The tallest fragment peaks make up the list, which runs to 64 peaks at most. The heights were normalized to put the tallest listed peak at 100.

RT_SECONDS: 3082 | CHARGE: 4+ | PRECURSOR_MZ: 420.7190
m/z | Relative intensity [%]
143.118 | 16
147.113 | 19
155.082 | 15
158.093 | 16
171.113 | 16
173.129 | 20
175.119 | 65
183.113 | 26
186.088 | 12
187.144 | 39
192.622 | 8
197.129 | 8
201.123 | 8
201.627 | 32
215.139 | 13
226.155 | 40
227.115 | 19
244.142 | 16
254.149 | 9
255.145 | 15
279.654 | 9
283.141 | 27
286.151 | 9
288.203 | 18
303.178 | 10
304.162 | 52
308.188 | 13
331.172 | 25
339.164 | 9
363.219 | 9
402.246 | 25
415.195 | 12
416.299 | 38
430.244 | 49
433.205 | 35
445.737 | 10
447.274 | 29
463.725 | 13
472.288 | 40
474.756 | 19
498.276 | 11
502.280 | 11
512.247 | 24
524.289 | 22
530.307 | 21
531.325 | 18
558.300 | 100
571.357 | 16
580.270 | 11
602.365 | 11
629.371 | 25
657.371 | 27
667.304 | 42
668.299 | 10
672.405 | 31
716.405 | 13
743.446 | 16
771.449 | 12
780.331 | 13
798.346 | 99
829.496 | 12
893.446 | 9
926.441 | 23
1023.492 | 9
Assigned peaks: y1 +R (175.12), y2 +E (304.16), y3 +E (433.21), y4 +F (580.27), y5 +S (667.30), y6 +M (798.35), y7 +K (926.44), y7++ (463.73), y8 +P (1023.49), y8++ (512.25), b2 +SR (244.14), b3 +S (331.17), b4 +V (430.24), b5 +Q (558.30), b5++ (279.65), b6 +V (657.37), y1-NH3 (158.09), y2-H2O (286.15), y3-H2O (415.20), y6-H2O (780.33), b2-NH3 (227.12), b9-H2O++ (498.28), a3 (303.18), a4 (402.25), a5 (530.31), a6 (629.37), VP internal (197.13), PK internal (226.16)
Match: SRSVQVPKMSFEER [99%]
Elemental formula: C71H118N22O23S
Mass error: +0.5 ppm
Matched intensity: 56%
Bond coverage: 12 of 13
Taxon: Equus caballus
Residues the ladder does not order: S1-R2

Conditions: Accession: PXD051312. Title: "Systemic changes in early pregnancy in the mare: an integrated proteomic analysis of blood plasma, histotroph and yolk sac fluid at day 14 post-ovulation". Sampled organism(s): Equus caballus. The study examines systemic proteome changes in early equine pregnancy by comparing blood plasma from pregnant and non-pregnant Thoroughbred mares at day 14 after ovulation. Plasma results were aligned with proteomes of uterine fluid (histotroph) and conceptus yolk sac fluid from 14-day pregnant mares. The enzyme used for digestion was trypsin. Fragment ions were generated by HCD.